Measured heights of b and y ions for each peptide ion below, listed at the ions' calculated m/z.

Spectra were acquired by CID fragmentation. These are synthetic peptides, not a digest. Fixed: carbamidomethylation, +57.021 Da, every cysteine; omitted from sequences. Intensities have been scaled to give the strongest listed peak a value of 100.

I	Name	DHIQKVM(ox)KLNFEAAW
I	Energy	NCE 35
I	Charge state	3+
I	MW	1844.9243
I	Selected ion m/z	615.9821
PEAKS
mz:205.097, rel:15, ann:y1
mz:253.093, rel:7, ann:b2
mz:276.134, rel:8, ann:y2
mz:347.171, rel:1, ann:y3
mz:366.177, rel:5, ann:b3
mz:476.214, rel:1, ann:y4
mz:494.236, rel:2, ann:b4
mz:555.310, rel:2, ann:b9++
mz:563.273, rel:2, ann:y9++
mz:622.331, rel:1, ann:b5
mz:676.855, rel:2, ann:y11++
mz:685.866, rel:4, ann:b11++
mz:721.399, rel:3, ann:b6
mz:740.884, rel:7, ann:y12++
mz:750.387, rel:7, ann:b12++
mz:785.906, rel:24, ann:b13++
mz:797.427, rel:20, ann:y13++
mz:821.424, rel:100, ann:b14++
mz:850.409, rel:1, ann:y7
mz:868.435, rel:2, ann:b7

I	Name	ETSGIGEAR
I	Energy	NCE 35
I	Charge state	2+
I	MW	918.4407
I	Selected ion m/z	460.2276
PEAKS
mz:175.119, rel:1, ann:y1
mz:231.098, rel:2, ann:b2
mz:246.156, rel:11, ann:y2
mz:345.182, rel:6, ann:y7++
mz:375.199, rel:5, ann:y3
mz:432.220, rel:100, ann:y4
mz:488.235, rel:4, ann:b5
mz:545.304, rel:3, ann:y5
mz:602.326, rel:3, ann:y6
mz:689.358, rel:7, ann:y7

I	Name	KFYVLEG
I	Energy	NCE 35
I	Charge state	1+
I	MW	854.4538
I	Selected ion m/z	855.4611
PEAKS
mz:276.171, rel:2, ann:b2
mz:318.166, rel:3, ann:y3
mz:439.234, rel:9, ann:b3
mz:538.302, rel:39, ann:b4
mz:580.298, rel:5, ann:y5
mz:651.386, rel:83, ann:b5
mz:727.366, rel:5, ann:y6
mz:780.429, rel:100, ann:b6

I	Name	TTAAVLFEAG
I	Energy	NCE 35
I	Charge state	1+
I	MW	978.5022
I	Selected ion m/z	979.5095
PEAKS
mz:444.245, rel:3, ann:b5
mz:536.271, rel:7, ann:y5
mz:557.329, rel:14, ann:b6
mz:635.340, rel:3, ann:y6
mz:704.398, rel:24, ann:b7
mz:706.377, rel:5, ann:y7
mz:777.414, rel:6, ann:y8
mz:833.440, rel:59, ann:b8
mz:878.462, rel:1, ann:y9
mz:904.477, rel:100, ann:b9

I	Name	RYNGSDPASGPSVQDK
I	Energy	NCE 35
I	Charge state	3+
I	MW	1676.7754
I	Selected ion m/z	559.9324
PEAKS
mz:246.122, rel:1, ann:b4++
mz:262.140, rel:6, ann:y2
mz:320.172, rel:1, ann:b2
mz:337.179, rel:28, ann:y6++
mz:347.151, rel:3, ann:b6++
mz:365.690, rel:23, ann:y7++
mz:390.198, rel:9, ann:y3
mz:395.678, rel:34, ann:b7++
mz:409.206, rel:42, ann:y8++
mz:431.196, rel:41, ann:b8++
mz:434.215, rel:2, ann:b3
mz:444.725, rel:2, ann:y9++
mz:474.712, rel:53, ann:b9++
mz:489.267, rel:7, ann:y4
mz:491.236, rel:2, ann:b4
mz:493.251, rel:53, ann:y10++
mz:503.223, rel:43, ann:b10++
mz:550.765, rel:21, ann:y11++
mz:551.749, rel:19, ann:b11++
mz:576.299, rel:5, ann:y5
mz:578.268, rel:6, ann:b5
mz:595.265, rel:5, ann:b12++
mz:644.799, rel:7, ann:b13++
mz:673.352, rel:92, ann:y6
mz:693.295, rel:100, ann:b6
mz:708.829, rel:20, ann:b14++
mz:730.373, rel:45, ann:y7
mz:766.342, rel:9, ann:b15++
mz:790.348, rel:4, ann:b7
mz:817.405, rel:58, ann:y8
mz:861.385, rel:28, ann:b8
mz:888.442, rel:3, ann:y9
mz:948.417, rel:10, ann:b9
mz:985.495, rel:2, ann:y10
mz:1005.438, rel:10, ann:b10